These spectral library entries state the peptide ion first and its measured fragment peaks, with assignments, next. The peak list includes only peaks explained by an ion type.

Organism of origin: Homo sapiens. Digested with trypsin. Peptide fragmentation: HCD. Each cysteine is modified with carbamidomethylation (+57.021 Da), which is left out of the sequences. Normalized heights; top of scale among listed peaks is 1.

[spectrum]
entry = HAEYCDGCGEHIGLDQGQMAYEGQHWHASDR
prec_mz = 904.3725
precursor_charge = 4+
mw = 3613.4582
peak_mz;Rel. Int.;label
320.136;0.12;b3-H2O
377.172;0.10;y3
448.213;0.17;y4
547.253;0.11;y9++
585.271;0.53;y5
658.728;0.50;b11++
715.272;0.15;b12++
743.784;0.12;b13++
771.360;0.47;y6
776.264;0.09;b6
857.841;0.12;b15++
900.127;0.16;prec-NH3++++
900.373;0.28;prec-NH3++++ isotope
900.617;0.33;prec-NH3++++ 2nd isotope
908.414;0.30;y7
942.381;0.11;y16-NH3++
950.917;0.12;y16++
1093.480;1.00;y9
1115.440;0.12;b20++
1179.383;0.34;b10
1222.535;0.28;y10
1456.641;0.11;y12
Assignment confidence: confident

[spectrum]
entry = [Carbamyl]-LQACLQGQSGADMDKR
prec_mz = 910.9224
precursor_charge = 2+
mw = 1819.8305
peak_mz;Rel. Int.;label
129.102;0.14;a1
133.043;0.07;C(cam) immonium
157.097;0.13;b1
175.119;0.24;y1
200.103;0.07;internal QA
232.075;0.11;internal AC
242.150;0.26;internal LQ
246.127;0.11;internal CL-CO
257.162;0.06;a2
268.129;0.07;b2-NH3
274.123;0.05;internal CL
285.156;0.65;b2
303.214;1.00;y2
339.165;0.08;b3-NH3
345.159;0.07;internal ACL
356.193;0.52;b3
360.133;0.13;internal QAC
402.180;0.10;internal CLQ
418.242;0.04;y3
473.217;0.13;internal QACL
499.200;0.04;b4-NH3
516.224;0.12;b4
549.281;0.35;y4
653.318;0.05;y12++
664.308;0.12;y5
733.333;0.05;y13++
768.853;0.06;y14++
792.366;0.21;y7
823.869;0.11;b15++
824.367;0.13;y15-NH3++
879.398;0.41;y8
1007.457;0.15;y9
1047.460;0.05;y10-NH3
1064.478;0.88;y10
1174.533;0.05;y11-H2O
1175.514;0.20;y11-NH3
1192.536;0.40;y11
1288.602;0.05;y12-NH3
1305.620;0.26;y12
1448.630;0.05;y13-NH3
1465.653;0.26;y13
1519.670;0.07;y14-NH3
1536.693;0.22;y14
Assignment confidence: confident